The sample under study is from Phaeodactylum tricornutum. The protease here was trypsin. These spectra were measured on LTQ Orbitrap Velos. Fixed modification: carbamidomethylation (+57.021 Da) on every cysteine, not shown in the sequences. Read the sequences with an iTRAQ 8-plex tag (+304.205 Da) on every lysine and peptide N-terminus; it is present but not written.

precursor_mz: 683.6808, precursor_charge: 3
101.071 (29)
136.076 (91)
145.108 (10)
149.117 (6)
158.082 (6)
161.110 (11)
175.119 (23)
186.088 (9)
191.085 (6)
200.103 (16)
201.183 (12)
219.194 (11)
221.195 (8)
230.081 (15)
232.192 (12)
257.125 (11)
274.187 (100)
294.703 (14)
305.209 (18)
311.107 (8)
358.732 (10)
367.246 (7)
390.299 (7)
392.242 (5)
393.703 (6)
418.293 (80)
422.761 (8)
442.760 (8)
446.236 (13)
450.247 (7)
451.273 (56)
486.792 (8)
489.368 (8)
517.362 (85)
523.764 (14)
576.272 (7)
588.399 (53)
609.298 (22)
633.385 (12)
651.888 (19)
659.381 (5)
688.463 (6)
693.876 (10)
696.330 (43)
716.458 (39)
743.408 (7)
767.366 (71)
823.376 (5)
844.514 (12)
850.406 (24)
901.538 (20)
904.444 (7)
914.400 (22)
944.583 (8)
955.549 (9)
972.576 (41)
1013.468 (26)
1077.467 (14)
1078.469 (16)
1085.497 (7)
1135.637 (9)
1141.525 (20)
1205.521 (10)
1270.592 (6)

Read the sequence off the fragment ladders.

The precursor's neutral mass is 2048.021 Da, given m/z 683.6808 and charge 3+.

Take water plus a proton (19.018) as the start and read the y series from the C-terminus:
y1 175.119: +156.101 = R
y2 274.187: +99.068 = V
y4 446.236: +172.049 = a gap that could be D + G
y5 609.298: +163.062 = Y
y6 696.330: +87.032 = S
y7 767.366: +71.036 = A
y8 914.400: +147.034 = M(+15.99)
y9 1077.467: +163.067 = Y
y? 1205.521: +128.054 = a gap that could be Q, or A + G
End of the y ladder to MH+: 843.51 = a gap that this step does not resolve

b series, read from the N-terminus, beginning at a proton (1.007):
b1 418.293: +417.286 = L/I with the terminal +304.21
b2 517.362: +99.069 = V
b3 588.399: +71.037 = A
b4 716.458: +128.059 = Q
b5 844.514: +128.056 = Q
b6 901.538: +57.024 = G
b7 972.576: +71.038 = A
b8 1135.637: +163.061 = Y

These singly charged ions give only part of the sequence: LVAQQGAYM(ox)ASY[172.049]VR. Any L could be I.

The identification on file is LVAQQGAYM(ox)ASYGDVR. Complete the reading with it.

172.049: GD, 172.048 by calculation
Total: 2048.030 Da calculated, 2048.021 Da from the precursor.

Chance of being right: 99%
Assignments: 101.071 is Q immonium, 136.076 is Y immonium, 175.119 is y1, 186.088 is int(QG), 200.103 is int(AQ), 257.125 is int(QQ), 274.187 is y2, 305.209 is intact tag, 311.107 is int(YM(ox)), 390.299 is a1, 418.293 is b1, 446.236 is y4, 489.368 is a2, 517.362 is b2, 588.399 is b3, 609.298 is y5, 688.463 is a4, 696.330 is y6, 716.458 is b4, 767.366 is y7, 844.514 is b5, 850.406 is y8-CH4SO, 901.538 is b6, 914.400 is y8, 944.583 is a7, 955.549 is b7-NH3, 972.576 is b7, 1013.468 is y9-CH4SO, 1077.467 is y9, 1078.469 is y9 iso1, 1135.637 is b8, 1141.525 is y11-CH4SO, 1205.521 is y11